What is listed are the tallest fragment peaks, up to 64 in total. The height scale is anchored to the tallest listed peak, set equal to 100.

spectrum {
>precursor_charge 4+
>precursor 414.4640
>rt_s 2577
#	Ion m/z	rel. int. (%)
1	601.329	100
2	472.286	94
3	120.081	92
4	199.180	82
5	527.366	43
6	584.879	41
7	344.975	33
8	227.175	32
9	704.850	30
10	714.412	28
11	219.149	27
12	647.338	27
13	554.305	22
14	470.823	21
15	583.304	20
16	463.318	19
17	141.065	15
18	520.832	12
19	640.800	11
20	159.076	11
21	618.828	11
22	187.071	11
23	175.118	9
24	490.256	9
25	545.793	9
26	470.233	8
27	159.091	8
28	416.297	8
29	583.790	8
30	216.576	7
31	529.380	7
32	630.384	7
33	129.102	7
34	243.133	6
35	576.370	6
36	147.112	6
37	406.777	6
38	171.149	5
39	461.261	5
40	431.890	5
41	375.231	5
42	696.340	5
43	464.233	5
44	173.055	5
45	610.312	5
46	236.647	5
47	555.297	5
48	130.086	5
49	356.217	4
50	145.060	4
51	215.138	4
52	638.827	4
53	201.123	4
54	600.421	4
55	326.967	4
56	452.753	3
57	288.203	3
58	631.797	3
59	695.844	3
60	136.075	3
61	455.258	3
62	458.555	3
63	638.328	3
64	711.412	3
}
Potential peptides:
#1 FVDGEWYRARVEK	99%
Mods: none | Chemical formula: C76H111N21O21 | Calculated monoisotopic mass: 1653.8263 Da | Mass error: +0.3 ppm | Matched intensity: 31% | Backbone bonds with an ion: 7 of 12 | From protein: Staphylococcal nuclease domain-containing protein 1 (Snd1, Q78PY7) | Organism: Mus musculus | Measured neutral mass: 1653.827 Da
Assigned peaks: 120.081: immonium F, 704.850: y11²⁺, 219.149: a2, 647.338: y10²⁺, 554.305: y8²⁺, 640.800: b10²⁺, 618.828: y9²⁺, 545.793: y8-NH3²⁺, 470.233: y11³⁺, 159.091: immonium W, 129.102: y1-H2O, 147.112: y1, 461.261: y7²⁺, 431.890: y10³⁺, 375.231: y3, 696.340: y11-NH3²⁺, 610.312: y9-NH3²⁺, 130.086: y1-NH3, 638.827: y10-NH3²⁺, 452.753: y7-NH3²⁺, 631.797: b10-H2O²⁺, 695.844: y11-H2O²⁺, 136.075: immonium Y, 638.328: y10-H2O²⁺
Further peaks fit a co-eluting peptide: ADLARLAIIRK, charge 3, m/z 413.93; its peaks: 187.071: b2, 416.297: y3, 529.380: y4, 600.421: y5, 711.412: b7

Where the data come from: The biological source of the sample is Mus musculus. Conditions of this sample: strain: NRAS-mutated mouse melanoma cells; material: cultured melanoma cells; medium: HAM F-12 with 10% fetal bovine serum; extract: anti-ARAF immunoprecipitation, on-bead tryptic digest. Digestion: trypsin. The measurements used Q Exactive HF-X as the mass spectrometer and HCD for fragmentation.